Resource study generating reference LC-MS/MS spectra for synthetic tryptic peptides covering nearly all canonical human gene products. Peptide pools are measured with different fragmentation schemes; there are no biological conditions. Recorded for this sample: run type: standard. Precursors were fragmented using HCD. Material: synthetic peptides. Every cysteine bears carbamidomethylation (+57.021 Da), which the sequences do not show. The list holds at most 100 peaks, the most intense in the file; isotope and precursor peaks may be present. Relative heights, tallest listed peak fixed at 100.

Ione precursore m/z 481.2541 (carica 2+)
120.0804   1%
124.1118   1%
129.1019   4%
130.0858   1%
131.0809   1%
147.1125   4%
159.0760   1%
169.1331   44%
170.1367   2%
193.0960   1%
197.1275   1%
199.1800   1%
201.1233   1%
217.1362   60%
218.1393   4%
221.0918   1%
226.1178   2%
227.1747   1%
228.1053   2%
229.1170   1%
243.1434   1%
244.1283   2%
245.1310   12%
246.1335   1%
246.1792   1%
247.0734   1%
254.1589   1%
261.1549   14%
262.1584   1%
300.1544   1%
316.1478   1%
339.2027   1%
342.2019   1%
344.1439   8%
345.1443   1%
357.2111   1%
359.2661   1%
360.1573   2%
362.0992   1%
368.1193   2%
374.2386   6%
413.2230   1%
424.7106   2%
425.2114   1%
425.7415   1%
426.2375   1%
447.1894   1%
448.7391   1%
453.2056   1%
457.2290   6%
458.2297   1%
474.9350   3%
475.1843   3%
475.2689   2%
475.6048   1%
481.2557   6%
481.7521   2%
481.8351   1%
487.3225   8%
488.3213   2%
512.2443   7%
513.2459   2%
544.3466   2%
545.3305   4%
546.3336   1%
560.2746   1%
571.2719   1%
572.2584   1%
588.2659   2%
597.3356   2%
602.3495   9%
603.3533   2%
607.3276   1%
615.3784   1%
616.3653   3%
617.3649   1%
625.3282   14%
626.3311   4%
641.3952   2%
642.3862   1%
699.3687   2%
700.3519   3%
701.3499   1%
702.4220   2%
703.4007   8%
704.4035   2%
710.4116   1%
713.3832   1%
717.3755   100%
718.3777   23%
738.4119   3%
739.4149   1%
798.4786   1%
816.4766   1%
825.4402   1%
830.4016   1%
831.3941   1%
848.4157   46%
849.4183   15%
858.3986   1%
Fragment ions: 147.1125 [y1], 261.1549 [y2], 374.2386 [y3], 487.3225 [y4], 602.3495 [y5], 717.3755 [y6], 848.4157 [y7], 424.7106 [y7²⁺], 245.1310 [b2], 360.1573 [b3], 475.1843 [b4], 588.2659 [b5], 129.1019 [y1-H2O], 130.0858 [y1-NH3], 243.1434 [y2-H2O], 244.1283 [y2-NH3], 357.2111 [y3-NH3], 699.3687 [y6-H2O], 700.3519 [y6-NH3], 830.4016 [y7-H2O], 831.3941 [y7-NH3], 217.1362 [a2], 447.1894 [a4], 560.2746 [a5], 481.2557 [prec²⁺], 199.1800 [internal LL-CO], 201.1233 [internal DL-CO], 227.1747 [internal LL], 229.1170 [internal DL], 247.0734 [internal MD], 342.2019 [internal DLL], 344.1439 [internal DDL], 362.0992 [internal MDD], 457.2290 [internal DDLL], 218.1393 [a2 iso1], 246.1335 [b2 iso1], 262.1584 [y2 iso1], 345.1443 [internal DDL iso1], 425.2114 [y7²⁺ iso1], 458.2297 [internal DDLL iso1], 488.3213 [y4 iso1], 603.3533 [y5 iso1], 701.3499 [y6-NH3 iso1], 718.3777 [y6 iso1], 849.4183 [y7 iso1]
Interpretation: LMDDLLNK
Reliability: almost certain
Alternative assignments: nothing close
Bonds covered: 7 of 7
Order taken from the database: none
Probable co-eluting peptide: RPEELLSAGQLVK, charge 3, m/z 480.61; its peaks: 246.1792 [y2], 254.1589 [b2], 359.2661 [y3], 512.2443 [b4], 544.3466 [y5], 615.3784 [y6], 625.3282 [b5], 738.4119 [b6], 825.4402 [b7]